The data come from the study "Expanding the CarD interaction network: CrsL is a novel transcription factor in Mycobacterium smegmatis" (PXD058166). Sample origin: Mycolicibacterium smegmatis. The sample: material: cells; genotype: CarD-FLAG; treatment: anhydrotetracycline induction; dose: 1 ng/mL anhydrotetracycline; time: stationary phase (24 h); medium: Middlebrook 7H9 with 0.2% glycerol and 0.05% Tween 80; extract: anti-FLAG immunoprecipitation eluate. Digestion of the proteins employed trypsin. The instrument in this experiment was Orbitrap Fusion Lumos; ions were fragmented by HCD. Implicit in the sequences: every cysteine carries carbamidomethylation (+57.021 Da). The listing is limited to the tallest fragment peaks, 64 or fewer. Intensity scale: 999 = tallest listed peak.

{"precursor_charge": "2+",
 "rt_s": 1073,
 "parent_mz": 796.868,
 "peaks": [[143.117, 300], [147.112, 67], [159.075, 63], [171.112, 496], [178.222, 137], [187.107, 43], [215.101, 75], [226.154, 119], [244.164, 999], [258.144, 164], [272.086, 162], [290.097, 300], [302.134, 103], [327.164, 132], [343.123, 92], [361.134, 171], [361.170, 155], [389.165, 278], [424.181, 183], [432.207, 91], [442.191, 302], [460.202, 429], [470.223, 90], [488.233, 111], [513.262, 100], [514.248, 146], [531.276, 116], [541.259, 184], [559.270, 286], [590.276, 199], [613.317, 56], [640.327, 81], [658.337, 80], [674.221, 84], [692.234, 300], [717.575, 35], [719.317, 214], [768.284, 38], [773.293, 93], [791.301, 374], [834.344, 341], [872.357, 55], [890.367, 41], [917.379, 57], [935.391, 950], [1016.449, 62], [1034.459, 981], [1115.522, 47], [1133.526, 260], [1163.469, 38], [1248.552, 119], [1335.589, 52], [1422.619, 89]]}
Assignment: VASSDVVTDEGSSDPK
ID confidence: almost certain
Modified residues: none; Monoisotopic mass: 1591.7213 Da; Bonds covered: 11 of 15; Protein: Serine-threonine protein kinase (MSMEG_2410, A0QV12); Stretches of unproven order: V1-A2, G11-D14
Matched peaks:
m/z 143.117: a2
m/z 147.112: y1
m/z 159.075: internal-AS
m/z 171.112: b2
m/z 187.107: internal-DV-CO
m/z 215.101: internal-DV
m/z 226.154: y2-H2O
m/z 244.164: y2
m/z 258.144: b3
m/z 272.086: internal-SSD-H2O
m/z 290.097: internal-SSD
m/z 302.134: internal-SDV
m/z 327.164: b4-H2O
m/z 361.134: internal-ASSD
m/z 389.165: internal-SSDV
m/z 432.207: a5
m/z 442.191: b5-H2O
m/z 460.202: b5
m/z 531.276: a6
m/z 541.259: b6-H2O
m/z 559.270: b6
m/z 590.276: y6
m/z 640.327: b7-H2O
m/z 658.337: b7
m/z 719.317: y7
m/z 834.344: y8
m/z 917.379: y9-H2O
m/z 935.391: y9
m/z 1016.449: y10-H2O
m/z 1034.459: y10
m/z 1115.522: y11-H2O
m/z 1133.526: y11
m/z 1248.552: y12
m/z 1335.589: y13
m/z 1422.619: y14